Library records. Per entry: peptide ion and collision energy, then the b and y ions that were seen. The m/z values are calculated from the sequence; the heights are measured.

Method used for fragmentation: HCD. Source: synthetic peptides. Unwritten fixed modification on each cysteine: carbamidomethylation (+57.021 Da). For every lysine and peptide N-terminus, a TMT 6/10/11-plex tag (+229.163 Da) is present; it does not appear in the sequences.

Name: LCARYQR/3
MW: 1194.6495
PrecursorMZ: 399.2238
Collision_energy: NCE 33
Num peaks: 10
175.119 100 y1
303.178 12 y2
343.254 19 b1
365.715 25 b4++
427.208 12 y6++
447.247 7 b5++
466.241 37 y3
503.285 24 b2
511.276 30 b6++
574.322 4 b3

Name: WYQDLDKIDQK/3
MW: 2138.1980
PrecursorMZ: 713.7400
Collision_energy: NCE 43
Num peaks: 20
376.276 49 y1
416.250 86 b1
504.334 100 y2
545.355 37 y5++
579.313 27 b2
602.869 5 y6++
619.361 37 y3
659.411 13 y7++
704.387 5 b7++
707.371 13 b3
716.924 2 y8++
732.445 16 y4
780.953 2 y9++
818.443 12 b9++
822.398 50 b4
862.485 5 y10++
882.472 2 b10++
935.482 5 b5
1050.509 27 b6
1089.703 2 y5

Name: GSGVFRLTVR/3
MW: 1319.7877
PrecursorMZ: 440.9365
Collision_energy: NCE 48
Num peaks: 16
175.119 83 y1
274.187 12 y2
287.192 10 b1
322.714 1 y5++
374.224 32 b2
375.235 24 y3
396.248 2 y6++
417.245 18 b6++
431.245 100 b3
473.787 2 b7++
474.293 3 y8++
488.319 27 y4
517.809 2 y9++
524.311 2 b8++
530.314 38 b4
677.382 8 b5

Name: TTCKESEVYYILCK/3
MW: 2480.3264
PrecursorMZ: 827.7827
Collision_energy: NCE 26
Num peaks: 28
325.199 3 y3++
331.218 4 b1
376.276 34 y1
475.281 4 b4++
536.306 49 y2
539.802 18 b5++
583.318 7 b6++
647.839 51 b7++
649.390 57 y3
697.374 70 b8++
762.474 35 y4
778.905 80 b9++
860.437 100 b10++
916.979 72 b11++
925.538 30 y5
945.526 4 y11++
973.521 45 b12++
1025.541 3 y12++
1053.536 7 b13++
1076.065 12 y13++
1078.597 2 b5
1088.601 25 y6
1165.629 2 b6
1187.670 10 y7
1294.671 4 b7
1393.740 4 b8
1403.744 4 y9
1719.866 3 b10

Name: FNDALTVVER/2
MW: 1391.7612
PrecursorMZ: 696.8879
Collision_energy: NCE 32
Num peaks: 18
175.119 88 y1
304.162 6 y2
377.239 24 b1
403.230 7 y3
491.282 10 b2
502.298 6 y4
603.346 6 y5
606.308 100 b3
677.346 25 b4
716.430 6 y6
787.467 91 y7
790.430 28 b5
891.477 39 b6
902.494 12 y8
990.546 25 b7
1016.537 26 y9
1089.614 19 b8
1218.657 34 b9

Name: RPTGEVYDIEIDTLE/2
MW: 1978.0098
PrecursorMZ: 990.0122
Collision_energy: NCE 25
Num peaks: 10
261.145 7 y2
386.271 7 b1
574.301 27 b8++
630.843 7 b9++
695.364 40 b10++
751.906 27 b11++
809.420 100 b12++
859.944 80 b13++
916.486 53 b14++
1147.594 13 b8

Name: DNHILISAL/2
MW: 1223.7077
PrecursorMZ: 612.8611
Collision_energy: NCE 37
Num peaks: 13
132.102 4 y1
203.139 5 y2
290.171 2 y3
345.197 4 b1
355.195 84 b4++
411.737 41 b5++
459.240 14 b2
468.279 4 b6++
511.795 2 b7++
596.299 100 b3
709.383 19 b4
822.467 10 b5
935.551 2 b6

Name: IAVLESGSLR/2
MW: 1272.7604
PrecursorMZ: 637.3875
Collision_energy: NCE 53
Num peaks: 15
175.119 100 y1
288.203 12 y2
343.254 71 b1
375.235 4 y3
414.291 98 b2
432.257 7 y4
513.360 66 b3
519.289 19 y5
626.444 20 b4
648.331 3 y6
755.486 8 b5
761.415 2 y7
842.518 2 b6
860.484 1 y8
931.521 3 y9

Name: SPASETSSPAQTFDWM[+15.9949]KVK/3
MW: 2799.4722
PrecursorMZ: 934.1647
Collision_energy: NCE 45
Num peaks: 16
317.202 100 b1
376.276 79 y1
414.255 5 b2
416.805 6 y3++
475.344 38 y2
485.292 50 b3
572.324 45 b4
701.367 73 b5
802.414 32 b6
832.602 17 y3
889.446 37 b7
976.478 34 b8
1073.531 3 b9
1144.568 11 b10
1272.627 4 b11
1373.675 3 b12

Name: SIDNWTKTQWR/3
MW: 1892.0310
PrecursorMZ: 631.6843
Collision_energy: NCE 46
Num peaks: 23
175.119 68 y1
317.202 58 b1
361.198 15 y2
430.286 20 b2
489.257 12 y3
524.809 3 y6++
545.313 100 b3
590.305 16 y4
617.848 3 y7++
652.374 7 b7++
659.356 55 b4
674.870 8 y8++
702.898 3 b8++
732.383 2 y9++
766.927 1 b9++
845.435 13 b5
859.967 4 b10++
946.483 10 b6
947.562 6 y5
1048.610 8 y6
1234.689 3 y7
1348.732 3 y8
1463.759 2 y9

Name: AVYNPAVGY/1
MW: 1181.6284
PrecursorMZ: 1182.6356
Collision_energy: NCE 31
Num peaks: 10
301.207 27 b1
338.171 2 y3
400.276 44 b2
506.261 9 y5
563.339 46 b3
677.382 100 b4
774.435 14 b5
845.472 48 b6
944.540 23 b7
1001.562 6 b8